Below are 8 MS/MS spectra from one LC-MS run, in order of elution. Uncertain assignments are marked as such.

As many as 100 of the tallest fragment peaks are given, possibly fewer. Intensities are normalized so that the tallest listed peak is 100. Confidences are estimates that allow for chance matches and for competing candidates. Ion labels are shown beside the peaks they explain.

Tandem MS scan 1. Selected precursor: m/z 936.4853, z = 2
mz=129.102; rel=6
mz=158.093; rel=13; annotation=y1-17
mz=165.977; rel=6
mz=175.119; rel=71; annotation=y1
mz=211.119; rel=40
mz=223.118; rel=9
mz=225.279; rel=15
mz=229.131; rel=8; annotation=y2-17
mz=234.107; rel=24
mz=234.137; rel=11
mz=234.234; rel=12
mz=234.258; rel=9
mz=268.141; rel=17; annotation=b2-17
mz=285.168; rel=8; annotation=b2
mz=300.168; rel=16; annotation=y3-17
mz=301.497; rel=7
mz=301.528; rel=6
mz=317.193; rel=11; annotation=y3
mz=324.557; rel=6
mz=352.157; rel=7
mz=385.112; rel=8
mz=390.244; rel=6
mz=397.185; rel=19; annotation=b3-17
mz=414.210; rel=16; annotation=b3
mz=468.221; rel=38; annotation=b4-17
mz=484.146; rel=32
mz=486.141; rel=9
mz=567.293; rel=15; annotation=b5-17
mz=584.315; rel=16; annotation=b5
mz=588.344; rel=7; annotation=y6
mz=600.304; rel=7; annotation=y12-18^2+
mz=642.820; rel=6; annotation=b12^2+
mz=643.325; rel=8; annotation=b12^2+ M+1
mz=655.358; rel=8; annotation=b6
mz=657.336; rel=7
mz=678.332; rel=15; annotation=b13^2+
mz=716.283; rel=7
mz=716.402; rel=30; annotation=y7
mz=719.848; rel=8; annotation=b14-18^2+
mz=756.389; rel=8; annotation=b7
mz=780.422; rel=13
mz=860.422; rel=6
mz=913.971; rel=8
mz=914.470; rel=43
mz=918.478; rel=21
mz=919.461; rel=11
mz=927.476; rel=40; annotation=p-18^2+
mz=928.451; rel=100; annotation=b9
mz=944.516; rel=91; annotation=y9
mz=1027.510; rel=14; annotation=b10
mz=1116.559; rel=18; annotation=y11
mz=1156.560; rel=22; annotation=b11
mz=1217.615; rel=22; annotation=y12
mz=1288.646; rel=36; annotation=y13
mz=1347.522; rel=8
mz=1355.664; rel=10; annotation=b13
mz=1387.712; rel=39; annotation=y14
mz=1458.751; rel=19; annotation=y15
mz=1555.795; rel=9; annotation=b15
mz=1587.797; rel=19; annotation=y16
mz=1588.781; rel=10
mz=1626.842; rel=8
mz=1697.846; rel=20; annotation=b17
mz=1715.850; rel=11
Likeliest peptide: [Carbamidomethyl]-AREAVATGDVEQATVAAR
Conf.: moderate, 70%
Alternative assignments: none close

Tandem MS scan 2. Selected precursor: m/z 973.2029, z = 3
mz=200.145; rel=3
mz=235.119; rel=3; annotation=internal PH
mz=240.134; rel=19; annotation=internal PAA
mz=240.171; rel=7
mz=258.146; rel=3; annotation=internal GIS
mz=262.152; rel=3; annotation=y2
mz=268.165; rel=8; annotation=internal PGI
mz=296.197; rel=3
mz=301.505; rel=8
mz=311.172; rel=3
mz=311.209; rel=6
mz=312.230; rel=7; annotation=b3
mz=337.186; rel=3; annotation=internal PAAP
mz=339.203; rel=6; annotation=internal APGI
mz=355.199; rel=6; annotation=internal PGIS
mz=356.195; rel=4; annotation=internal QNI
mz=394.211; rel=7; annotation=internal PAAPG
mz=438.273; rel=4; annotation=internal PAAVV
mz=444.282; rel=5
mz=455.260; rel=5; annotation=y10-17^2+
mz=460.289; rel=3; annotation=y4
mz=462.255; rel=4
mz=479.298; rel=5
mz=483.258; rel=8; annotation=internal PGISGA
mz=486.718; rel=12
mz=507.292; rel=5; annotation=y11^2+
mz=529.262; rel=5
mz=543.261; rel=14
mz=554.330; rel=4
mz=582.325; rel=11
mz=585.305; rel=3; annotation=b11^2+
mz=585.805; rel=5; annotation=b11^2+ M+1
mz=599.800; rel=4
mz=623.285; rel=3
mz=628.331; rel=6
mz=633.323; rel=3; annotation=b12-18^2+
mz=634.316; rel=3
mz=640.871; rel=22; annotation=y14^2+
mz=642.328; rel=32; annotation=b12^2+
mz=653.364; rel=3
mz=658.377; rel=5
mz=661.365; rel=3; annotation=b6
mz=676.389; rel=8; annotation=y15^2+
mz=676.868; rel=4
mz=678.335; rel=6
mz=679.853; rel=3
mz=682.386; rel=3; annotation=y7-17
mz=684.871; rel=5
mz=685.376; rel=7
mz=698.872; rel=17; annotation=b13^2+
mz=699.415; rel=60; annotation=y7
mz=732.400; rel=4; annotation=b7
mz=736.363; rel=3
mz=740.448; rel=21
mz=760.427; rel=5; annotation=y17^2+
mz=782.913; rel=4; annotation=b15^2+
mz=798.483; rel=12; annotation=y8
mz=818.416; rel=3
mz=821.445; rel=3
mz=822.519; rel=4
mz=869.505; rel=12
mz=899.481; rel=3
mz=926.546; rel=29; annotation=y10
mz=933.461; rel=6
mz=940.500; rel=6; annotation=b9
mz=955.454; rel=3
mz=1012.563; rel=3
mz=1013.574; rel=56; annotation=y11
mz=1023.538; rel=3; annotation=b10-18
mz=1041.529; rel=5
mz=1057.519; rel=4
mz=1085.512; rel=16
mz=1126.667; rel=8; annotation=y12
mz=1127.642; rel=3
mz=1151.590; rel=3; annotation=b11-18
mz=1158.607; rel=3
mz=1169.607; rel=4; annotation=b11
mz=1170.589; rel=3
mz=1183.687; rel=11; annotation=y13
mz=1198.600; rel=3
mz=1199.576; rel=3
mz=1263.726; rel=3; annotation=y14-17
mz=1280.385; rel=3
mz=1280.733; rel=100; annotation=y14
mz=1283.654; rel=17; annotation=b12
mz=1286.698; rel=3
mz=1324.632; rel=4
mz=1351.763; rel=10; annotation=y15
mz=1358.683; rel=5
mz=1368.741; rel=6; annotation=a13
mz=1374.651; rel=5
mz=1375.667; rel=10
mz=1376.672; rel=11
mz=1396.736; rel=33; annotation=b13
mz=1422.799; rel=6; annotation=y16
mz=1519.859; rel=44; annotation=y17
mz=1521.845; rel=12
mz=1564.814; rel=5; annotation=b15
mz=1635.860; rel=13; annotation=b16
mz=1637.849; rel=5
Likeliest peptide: VVLPHDAHATQNIPAAPGISGAVPAAVVSR picked at isotope +2
Conf.: very strong, 99%
Alternative assignments: none close
Modified residues: none | Molecular formula: C129H211N39O38 | Order not fixed by the main ion series: V1-L3, P4-D6, H8-A9, T10-Q11, G21-A22, P24-A26, S29-R30

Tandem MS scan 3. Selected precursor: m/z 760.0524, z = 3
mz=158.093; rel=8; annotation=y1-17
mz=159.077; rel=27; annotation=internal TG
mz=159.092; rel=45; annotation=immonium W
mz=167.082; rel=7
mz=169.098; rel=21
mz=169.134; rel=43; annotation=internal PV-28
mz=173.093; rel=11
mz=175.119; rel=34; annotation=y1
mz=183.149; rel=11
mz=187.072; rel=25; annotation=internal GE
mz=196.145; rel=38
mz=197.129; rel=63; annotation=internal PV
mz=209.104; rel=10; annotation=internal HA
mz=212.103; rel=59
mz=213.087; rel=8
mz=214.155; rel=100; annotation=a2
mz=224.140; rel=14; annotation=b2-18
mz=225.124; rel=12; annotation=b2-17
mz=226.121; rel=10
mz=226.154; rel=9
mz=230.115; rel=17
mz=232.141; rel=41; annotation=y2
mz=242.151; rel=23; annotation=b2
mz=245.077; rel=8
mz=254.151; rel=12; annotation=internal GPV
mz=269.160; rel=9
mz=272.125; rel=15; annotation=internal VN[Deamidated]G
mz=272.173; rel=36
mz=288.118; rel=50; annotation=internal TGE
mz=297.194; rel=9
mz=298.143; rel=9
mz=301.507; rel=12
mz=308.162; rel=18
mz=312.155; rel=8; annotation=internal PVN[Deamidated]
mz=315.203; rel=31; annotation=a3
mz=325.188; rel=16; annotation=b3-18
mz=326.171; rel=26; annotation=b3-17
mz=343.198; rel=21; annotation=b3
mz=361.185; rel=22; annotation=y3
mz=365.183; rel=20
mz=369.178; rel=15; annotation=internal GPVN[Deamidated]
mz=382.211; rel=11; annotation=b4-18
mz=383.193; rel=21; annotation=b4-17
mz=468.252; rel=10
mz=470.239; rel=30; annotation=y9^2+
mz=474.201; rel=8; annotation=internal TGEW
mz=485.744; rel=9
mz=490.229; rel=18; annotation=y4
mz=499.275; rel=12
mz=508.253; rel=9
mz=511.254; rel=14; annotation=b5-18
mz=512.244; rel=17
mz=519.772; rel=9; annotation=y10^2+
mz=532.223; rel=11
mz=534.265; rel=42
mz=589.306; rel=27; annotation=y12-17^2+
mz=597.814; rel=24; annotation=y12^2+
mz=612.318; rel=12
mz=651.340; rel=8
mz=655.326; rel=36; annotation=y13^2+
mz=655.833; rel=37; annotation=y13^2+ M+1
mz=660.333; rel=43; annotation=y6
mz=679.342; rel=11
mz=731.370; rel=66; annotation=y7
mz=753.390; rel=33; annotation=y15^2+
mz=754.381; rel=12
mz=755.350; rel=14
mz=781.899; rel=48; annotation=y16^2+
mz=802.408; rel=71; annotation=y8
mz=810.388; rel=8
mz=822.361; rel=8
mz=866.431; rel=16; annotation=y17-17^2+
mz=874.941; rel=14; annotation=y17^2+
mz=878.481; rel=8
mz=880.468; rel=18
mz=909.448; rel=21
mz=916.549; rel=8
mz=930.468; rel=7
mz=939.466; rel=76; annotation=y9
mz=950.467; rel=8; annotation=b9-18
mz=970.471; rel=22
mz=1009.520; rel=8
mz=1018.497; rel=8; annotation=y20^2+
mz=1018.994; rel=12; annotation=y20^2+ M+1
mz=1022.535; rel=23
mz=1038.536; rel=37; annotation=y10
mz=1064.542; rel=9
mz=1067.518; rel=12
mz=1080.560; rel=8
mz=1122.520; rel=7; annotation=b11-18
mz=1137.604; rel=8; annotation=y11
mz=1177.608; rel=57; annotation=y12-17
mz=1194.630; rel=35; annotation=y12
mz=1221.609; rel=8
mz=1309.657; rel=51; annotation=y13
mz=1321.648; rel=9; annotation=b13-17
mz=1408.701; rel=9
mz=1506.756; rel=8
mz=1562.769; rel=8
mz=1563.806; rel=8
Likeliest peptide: QITGEWGPVN[Deamidated]GVVHAAGIEEGR picked at isotope +1
Conf.: strong, 90%
Alternative assignments: none close
Modified residues: deamidation on N10 | Molecular formula: C99H153N29O33 | Order not fixed by the main ion series: Q1-I2, G4-E5, P8-V9, G17-I18

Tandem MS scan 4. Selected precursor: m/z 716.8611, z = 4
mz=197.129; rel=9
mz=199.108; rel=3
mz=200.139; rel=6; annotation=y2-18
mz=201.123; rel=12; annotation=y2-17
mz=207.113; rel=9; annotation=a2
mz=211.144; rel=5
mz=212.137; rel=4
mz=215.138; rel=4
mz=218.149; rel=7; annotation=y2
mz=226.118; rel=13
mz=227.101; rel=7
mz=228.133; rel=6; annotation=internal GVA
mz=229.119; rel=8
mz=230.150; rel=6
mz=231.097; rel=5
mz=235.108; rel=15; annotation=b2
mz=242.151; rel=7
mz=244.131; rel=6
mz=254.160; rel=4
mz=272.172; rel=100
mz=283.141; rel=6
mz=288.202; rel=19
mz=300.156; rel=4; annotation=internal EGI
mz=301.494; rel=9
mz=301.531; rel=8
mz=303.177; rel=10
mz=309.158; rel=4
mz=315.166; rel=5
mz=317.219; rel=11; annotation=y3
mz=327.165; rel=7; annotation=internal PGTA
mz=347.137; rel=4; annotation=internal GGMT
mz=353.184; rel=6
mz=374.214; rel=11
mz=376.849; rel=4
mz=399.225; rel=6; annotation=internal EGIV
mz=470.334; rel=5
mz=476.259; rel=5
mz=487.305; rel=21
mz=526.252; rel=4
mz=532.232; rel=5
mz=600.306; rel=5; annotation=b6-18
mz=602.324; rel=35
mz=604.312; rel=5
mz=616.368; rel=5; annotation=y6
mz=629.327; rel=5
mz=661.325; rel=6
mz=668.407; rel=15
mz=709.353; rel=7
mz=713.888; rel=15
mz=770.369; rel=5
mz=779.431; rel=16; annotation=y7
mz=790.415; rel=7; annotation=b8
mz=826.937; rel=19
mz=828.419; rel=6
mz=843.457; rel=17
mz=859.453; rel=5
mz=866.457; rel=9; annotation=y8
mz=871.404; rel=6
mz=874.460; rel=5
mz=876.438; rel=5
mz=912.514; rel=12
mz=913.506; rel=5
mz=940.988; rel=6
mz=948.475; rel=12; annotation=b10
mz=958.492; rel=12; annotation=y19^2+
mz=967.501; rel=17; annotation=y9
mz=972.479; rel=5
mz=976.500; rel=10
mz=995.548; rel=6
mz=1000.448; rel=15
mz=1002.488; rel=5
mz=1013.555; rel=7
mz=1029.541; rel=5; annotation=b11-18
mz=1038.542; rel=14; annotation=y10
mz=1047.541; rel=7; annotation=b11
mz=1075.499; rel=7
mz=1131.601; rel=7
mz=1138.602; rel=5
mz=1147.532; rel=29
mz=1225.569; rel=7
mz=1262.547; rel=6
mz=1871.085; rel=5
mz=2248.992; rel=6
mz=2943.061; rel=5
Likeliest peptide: YATKPGTATGVADFGGMTVATSYEGIVAK picked at isotope +1
Conf.: strong, 90%
Alternative assignments: none close
Modified residues: none | Molecular formula: C127H199N31O42S | Order not fixed by the main ion series: Y1-A2, T3-A8, T9-G10, A12-V19, E24-I26, A28-K29

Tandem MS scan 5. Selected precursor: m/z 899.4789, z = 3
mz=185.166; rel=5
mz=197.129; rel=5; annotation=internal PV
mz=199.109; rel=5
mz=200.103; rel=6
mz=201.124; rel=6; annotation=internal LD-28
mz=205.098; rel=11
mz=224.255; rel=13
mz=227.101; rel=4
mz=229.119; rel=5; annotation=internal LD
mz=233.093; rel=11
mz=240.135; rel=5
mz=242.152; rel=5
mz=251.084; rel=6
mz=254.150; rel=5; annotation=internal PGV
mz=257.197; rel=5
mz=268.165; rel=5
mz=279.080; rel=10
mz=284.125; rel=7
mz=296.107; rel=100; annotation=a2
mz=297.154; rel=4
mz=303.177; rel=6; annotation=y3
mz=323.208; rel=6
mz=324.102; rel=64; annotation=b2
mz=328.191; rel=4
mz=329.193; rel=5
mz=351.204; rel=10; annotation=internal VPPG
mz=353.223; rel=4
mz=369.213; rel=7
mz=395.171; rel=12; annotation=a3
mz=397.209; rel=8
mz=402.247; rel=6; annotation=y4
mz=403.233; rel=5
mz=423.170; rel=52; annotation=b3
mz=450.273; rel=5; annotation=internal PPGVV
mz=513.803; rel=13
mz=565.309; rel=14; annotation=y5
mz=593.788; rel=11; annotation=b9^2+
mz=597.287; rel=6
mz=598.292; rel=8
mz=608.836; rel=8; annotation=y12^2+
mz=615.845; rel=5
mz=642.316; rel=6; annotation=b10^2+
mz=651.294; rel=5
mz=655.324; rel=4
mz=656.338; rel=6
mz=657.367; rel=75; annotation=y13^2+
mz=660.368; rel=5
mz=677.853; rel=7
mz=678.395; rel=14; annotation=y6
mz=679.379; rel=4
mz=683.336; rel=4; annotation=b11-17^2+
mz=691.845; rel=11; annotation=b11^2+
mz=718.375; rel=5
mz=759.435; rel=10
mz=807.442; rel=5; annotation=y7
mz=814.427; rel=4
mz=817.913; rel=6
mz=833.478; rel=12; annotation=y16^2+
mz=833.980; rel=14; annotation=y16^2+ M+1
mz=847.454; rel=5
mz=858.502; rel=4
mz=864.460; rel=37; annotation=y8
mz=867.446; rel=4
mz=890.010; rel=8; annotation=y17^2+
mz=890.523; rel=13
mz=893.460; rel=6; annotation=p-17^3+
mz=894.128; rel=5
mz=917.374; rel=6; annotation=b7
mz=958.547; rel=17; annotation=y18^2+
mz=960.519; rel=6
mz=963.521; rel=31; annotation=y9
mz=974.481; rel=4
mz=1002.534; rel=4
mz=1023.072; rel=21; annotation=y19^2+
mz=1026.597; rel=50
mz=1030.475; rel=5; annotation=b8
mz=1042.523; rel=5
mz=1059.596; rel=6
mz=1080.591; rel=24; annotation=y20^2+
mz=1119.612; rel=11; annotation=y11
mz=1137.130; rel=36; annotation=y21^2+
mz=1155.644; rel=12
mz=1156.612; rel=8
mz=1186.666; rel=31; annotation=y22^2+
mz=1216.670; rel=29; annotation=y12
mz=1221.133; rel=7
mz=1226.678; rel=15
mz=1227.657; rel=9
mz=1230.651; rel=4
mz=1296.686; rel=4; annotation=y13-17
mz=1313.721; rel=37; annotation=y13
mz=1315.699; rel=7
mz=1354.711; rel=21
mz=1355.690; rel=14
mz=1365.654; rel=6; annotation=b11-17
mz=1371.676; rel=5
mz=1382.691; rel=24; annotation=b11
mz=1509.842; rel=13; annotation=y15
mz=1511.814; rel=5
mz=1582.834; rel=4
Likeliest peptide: C[Carbamidomethyl]YVLDEHLRPVPPGVVGELYVAGR picked at isotope +1
Conf.: very strong, 99%
Alternative assignments: none close
Modified residues: carbamidomethylation on C1 | Molecular formula: C122H191N33O34S | Order not fixed by the main ion series: C1-Y2, G14-V15, A22-R24

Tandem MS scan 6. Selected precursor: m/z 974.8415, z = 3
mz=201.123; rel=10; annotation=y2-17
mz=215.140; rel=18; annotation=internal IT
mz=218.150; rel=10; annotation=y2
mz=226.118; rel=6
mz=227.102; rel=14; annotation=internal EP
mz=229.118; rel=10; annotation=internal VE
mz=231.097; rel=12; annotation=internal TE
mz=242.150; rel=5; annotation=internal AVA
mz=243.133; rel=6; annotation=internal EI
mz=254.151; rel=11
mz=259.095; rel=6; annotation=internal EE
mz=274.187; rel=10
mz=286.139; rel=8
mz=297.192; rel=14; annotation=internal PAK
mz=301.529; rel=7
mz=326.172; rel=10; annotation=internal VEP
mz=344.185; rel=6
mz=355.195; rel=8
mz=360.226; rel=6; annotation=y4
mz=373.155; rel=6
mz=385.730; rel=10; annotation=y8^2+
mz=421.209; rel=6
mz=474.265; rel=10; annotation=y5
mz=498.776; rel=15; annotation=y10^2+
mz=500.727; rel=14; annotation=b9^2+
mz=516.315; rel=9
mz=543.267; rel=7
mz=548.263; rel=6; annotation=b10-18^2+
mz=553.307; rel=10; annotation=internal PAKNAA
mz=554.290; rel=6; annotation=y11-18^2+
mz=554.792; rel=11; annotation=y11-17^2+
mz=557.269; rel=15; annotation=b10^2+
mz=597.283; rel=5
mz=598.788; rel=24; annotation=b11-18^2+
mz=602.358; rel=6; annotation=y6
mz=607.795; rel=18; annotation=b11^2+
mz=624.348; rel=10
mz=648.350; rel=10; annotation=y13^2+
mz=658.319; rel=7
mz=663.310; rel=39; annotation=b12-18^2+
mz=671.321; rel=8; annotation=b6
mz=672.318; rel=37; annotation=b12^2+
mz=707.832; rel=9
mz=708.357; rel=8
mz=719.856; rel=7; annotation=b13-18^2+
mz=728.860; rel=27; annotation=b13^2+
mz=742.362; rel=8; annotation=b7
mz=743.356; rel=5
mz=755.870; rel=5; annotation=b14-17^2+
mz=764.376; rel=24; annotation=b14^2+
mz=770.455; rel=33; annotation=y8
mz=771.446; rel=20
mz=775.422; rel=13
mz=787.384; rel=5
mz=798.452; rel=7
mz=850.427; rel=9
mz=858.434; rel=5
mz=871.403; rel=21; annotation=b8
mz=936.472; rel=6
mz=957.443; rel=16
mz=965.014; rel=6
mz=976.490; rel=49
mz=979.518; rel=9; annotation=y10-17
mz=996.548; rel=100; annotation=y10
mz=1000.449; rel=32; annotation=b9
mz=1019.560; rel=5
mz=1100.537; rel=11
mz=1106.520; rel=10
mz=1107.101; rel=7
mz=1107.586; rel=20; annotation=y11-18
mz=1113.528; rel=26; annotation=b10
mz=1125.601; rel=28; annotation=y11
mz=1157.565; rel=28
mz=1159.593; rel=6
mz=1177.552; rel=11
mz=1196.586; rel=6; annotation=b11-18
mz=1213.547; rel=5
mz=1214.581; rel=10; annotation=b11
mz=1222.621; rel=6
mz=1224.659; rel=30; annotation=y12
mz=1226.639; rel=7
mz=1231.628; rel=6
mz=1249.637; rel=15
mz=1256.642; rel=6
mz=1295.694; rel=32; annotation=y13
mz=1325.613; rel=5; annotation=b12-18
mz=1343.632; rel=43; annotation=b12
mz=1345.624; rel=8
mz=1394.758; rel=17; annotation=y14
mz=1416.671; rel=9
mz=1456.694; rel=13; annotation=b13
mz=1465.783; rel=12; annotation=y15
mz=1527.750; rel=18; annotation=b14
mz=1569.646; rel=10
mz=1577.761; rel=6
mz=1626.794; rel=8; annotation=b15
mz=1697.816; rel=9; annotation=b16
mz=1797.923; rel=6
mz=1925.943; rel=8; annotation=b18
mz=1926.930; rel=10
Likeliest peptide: AWRGEAAEEITEIAVAVEPEPAKNAAAK picked at isotope +1
Conf.: very strong, 99%
Alternative assignments: none close
Modified residues: none | Molecular formula: C128H205N35O43 | Order not fixed by the main ion series: A1-A6, P19-E20, P21-A22, A27-K28

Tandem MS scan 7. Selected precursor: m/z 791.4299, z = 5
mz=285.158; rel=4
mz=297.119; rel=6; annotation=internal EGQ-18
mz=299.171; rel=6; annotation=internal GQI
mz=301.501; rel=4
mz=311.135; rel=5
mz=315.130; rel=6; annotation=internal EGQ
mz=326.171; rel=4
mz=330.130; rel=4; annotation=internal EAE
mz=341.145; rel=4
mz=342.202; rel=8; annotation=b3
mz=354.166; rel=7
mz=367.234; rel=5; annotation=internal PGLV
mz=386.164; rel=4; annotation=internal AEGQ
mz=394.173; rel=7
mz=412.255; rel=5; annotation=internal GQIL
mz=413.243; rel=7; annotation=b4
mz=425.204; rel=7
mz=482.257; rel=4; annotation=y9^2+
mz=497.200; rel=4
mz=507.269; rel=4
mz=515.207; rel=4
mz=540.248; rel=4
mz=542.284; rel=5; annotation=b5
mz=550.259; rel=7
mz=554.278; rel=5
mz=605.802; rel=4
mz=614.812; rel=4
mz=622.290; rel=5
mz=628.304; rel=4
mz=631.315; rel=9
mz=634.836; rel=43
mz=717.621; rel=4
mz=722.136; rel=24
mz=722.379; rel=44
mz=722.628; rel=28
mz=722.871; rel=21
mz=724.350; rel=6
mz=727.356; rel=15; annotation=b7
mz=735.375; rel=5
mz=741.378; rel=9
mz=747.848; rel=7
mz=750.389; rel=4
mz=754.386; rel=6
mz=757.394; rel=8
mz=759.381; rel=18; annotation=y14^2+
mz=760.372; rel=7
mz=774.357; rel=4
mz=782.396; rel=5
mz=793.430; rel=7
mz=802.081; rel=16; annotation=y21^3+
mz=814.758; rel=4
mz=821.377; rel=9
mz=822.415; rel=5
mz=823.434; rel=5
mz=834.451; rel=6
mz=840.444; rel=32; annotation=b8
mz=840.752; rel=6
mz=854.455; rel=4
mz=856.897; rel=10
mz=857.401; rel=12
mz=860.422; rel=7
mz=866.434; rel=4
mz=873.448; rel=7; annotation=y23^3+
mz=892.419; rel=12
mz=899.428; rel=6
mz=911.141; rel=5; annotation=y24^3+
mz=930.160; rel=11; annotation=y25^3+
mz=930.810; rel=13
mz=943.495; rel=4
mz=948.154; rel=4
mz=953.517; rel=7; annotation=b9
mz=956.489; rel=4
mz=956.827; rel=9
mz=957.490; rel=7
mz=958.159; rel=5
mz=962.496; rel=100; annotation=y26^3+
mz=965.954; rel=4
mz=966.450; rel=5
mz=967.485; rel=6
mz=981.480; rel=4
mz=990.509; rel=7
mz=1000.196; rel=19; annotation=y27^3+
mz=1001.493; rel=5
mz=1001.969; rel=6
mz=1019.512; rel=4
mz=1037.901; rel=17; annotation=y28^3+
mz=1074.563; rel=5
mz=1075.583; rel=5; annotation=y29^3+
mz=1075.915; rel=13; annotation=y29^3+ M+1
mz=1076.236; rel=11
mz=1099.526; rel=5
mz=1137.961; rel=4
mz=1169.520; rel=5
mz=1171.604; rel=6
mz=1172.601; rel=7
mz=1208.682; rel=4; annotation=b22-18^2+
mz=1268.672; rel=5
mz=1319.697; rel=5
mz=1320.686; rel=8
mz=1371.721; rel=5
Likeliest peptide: VIEAEGQILLPGLVDLHTHLREPGREDSETVLTGTR picked at isotope +2
Conf.: strong, 85%
Alternative assignments: none close
Modified residues: none | Molecular formula: C171H284N50O57 | Order not fixed by the main ion series: V1-E3, G6-Q7, V14-D15, L16-E22, P23-D27, S28-R36

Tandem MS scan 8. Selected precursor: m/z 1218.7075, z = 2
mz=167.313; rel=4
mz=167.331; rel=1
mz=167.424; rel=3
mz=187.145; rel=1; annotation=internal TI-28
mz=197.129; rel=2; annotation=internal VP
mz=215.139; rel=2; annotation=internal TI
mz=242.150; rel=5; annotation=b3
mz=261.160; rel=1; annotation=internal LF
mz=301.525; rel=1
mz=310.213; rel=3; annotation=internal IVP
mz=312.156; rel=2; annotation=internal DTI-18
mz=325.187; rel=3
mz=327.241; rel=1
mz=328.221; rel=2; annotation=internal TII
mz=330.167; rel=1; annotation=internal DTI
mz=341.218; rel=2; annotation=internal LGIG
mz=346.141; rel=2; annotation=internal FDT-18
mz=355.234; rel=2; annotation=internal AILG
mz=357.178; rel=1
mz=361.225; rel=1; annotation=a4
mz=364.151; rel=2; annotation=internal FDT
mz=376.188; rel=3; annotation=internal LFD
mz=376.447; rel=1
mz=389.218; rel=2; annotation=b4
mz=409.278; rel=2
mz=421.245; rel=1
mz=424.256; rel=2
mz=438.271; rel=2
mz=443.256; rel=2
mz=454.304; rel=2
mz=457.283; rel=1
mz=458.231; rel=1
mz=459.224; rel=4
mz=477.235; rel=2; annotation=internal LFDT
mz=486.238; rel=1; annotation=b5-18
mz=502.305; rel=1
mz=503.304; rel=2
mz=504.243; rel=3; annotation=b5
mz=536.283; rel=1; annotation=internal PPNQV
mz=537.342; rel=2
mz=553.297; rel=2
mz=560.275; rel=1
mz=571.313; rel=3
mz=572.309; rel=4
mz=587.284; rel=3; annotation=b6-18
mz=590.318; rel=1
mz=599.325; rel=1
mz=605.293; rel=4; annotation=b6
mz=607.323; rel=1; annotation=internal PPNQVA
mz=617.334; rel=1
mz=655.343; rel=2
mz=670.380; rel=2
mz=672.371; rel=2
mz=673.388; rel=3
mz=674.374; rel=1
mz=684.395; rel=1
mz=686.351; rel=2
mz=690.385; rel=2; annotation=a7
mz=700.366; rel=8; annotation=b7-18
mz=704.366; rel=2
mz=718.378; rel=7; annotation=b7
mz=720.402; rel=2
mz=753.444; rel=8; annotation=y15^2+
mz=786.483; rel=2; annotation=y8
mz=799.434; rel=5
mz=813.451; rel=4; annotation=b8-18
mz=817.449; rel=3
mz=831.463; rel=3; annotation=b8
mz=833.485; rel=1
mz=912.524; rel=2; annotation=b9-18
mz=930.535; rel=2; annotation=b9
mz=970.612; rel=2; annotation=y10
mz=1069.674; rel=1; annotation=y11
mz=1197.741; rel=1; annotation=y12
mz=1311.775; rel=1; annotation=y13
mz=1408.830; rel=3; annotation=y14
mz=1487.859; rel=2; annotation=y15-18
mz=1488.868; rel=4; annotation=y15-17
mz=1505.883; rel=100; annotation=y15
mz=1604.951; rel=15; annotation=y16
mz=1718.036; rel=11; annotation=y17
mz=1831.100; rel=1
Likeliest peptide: GALFDTIIVPPNQVAILGIGATVR picked at isotope +1
Conf.: very strong, 99%
Alternative assignments: none close
Modified residues: none | Molecular formula: C112H187N29O31 | Protein: Dihydrolipoamide acetyltransferase component of pyruvate dehydrogenase complex (sucB, A0ABY6I6W8) | Order not fixed by the main ion series: G1-L3, A15-I16, L17-R24

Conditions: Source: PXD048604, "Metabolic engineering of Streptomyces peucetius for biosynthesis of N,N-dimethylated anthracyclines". Species sampled: Streptomyces peucetius subsp. caesius. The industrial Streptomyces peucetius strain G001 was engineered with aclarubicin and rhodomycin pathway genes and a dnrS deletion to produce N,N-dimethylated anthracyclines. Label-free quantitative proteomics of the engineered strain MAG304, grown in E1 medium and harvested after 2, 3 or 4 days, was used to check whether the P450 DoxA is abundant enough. The protein sample was treated with trypsin for digestion. MS/MS on Q Exactive HF, fragmentation by HCD.